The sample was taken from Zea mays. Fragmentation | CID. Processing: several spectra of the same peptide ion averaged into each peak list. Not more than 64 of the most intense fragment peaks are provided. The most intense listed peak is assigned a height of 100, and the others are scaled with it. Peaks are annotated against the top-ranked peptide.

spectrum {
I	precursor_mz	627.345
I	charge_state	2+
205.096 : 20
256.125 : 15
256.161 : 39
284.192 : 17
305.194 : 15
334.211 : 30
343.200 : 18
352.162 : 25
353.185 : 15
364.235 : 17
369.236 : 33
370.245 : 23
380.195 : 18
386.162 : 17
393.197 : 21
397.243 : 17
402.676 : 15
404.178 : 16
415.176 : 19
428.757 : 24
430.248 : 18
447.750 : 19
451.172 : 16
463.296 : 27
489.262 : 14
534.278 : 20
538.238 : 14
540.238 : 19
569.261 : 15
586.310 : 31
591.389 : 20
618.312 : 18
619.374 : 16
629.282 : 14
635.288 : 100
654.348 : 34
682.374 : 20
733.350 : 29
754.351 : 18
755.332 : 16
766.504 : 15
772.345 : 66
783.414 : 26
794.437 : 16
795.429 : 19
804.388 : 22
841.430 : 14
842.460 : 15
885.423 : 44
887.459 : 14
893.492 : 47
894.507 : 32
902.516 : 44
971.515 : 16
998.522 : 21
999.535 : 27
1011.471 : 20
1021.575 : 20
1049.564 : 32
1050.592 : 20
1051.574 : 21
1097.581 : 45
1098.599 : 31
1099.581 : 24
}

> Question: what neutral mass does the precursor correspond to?
By the relation M = (m/z − 1.00728) × 2, M is 1252.675 Da.

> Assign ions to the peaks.
205.096 [y1], 256.161 [b3], 352.162 [y2], 364.235 [int LIH], 369.236 [b4], 463.296 [int VLIH], 534.278 [int IHPW], 538.238 [y3], 591.389 [a6], 618.312 [precursor-H2O++], 619.374 [b6], 635.288 [y4], 772.345 [y5], 885.423 [y6], 902.516 [b8], 998.522 [y7], 999.535 [y7 13C], 1021.575 [a9], 1049.564 [b9], 1097.581 [y8], 1098.599 [y8 13C]

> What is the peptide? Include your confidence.
GVVLIHPWFW, probability 99%